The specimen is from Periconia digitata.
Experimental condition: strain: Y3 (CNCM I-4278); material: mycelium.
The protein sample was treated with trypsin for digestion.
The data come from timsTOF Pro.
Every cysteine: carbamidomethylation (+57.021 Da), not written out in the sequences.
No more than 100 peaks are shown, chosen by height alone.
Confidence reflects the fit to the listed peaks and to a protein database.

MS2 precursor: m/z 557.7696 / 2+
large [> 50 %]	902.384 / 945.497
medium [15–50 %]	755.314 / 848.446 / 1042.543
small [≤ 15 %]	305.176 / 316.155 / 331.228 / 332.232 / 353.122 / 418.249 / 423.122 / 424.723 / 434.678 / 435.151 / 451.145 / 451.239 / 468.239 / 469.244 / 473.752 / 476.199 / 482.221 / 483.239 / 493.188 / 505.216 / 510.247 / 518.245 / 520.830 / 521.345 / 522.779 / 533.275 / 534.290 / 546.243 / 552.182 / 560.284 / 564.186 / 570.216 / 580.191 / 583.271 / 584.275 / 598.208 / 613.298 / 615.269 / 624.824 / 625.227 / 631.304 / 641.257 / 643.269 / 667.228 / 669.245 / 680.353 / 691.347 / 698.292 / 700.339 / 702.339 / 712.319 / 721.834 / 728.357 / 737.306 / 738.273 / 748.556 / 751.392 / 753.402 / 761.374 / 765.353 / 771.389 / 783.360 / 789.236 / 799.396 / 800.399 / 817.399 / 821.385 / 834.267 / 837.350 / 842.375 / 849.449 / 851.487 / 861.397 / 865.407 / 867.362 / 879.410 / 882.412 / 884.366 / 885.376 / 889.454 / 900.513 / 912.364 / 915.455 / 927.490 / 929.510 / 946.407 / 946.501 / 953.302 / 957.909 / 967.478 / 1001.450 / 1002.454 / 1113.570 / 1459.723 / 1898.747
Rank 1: LVFGDDYASK (prob. 0.99)
PTMs: none
Elemental formula: C51H75N11O17
Matched intensity: 33%
Source protein: NAD-dependent epimerase/dehydratase domain-containing protein (PDIGIT_LOCUS1920, A0A9W4XKY6)
Residues: 303-312
Organism: Periconia digitata
Neutral mass: 1113.525 Da
Peptide ends: one end was not made by the enzyme
Fragment matches:
305.176	y3+
451.145	internal-GDDY
468.239	y4+
469.244	y4+ isotope
583.271	y5+
584.275	y5+ isotope
698.292	y6+
737.306	y7-H2O+
738.273	y7-NH3+
755.314	y7+
884.366	y8-H2O+
885.376	y8-H2O+ isotope
902.384	y8+
1001.450	y9+
1002.454	y9+ isotope